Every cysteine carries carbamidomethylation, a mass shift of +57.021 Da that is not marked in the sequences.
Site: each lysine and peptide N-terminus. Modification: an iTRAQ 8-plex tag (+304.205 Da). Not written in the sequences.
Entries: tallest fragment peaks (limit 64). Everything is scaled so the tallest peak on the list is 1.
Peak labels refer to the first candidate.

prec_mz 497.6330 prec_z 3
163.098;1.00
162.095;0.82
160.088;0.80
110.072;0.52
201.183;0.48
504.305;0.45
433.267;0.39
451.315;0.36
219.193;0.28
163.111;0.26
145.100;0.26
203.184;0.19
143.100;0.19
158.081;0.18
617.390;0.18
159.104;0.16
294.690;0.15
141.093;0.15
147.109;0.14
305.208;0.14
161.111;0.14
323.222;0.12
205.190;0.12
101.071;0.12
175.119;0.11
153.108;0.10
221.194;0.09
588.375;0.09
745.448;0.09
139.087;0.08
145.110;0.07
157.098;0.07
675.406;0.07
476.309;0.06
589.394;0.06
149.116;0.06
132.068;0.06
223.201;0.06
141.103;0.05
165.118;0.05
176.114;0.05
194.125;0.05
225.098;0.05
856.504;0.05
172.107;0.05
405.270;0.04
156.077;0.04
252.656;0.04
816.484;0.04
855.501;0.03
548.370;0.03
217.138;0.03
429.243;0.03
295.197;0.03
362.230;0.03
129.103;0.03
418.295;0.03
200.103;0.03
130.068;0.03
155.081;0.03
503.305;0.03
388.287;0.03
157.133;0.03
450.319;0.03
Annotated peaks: 451.315 is y1, 588.375 is y2, 294.690 is y2++, 675.406 is y3, 433.267 is b1, 504.305 is b2, 617.390 is b3, 745.448 is b4, 816.484 is b5, 429.243 is y5-NH3++, 405.270 is a1, 476.309 is a2, 589.394 is a3, 101.071 is Imm-Q, 110.072 is Imm-H, 305.208 is whole tag
Hits:
1. QAIQASHK | firm, 99%
Molecular formula: C51[13C]14H111N19[15N]2O18 | Precursor error: -3.7 ppm | Share of listed intensity explained: 29% | Source protein: Complement component C6 (C6, P13671) | Taxon: Homo sapiens | Neutral mass: 1489.877 Da | Order taken from the database: none

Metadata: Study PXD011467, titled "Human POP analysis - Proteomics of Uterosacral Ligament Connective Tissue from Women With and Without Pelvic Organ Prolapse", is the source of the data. Species: Homo sapiens. Sample details: material: uterosacral ligament connective tissue. The digesting enzyme was trypsin. The instrument in this experiment was Q Exactive.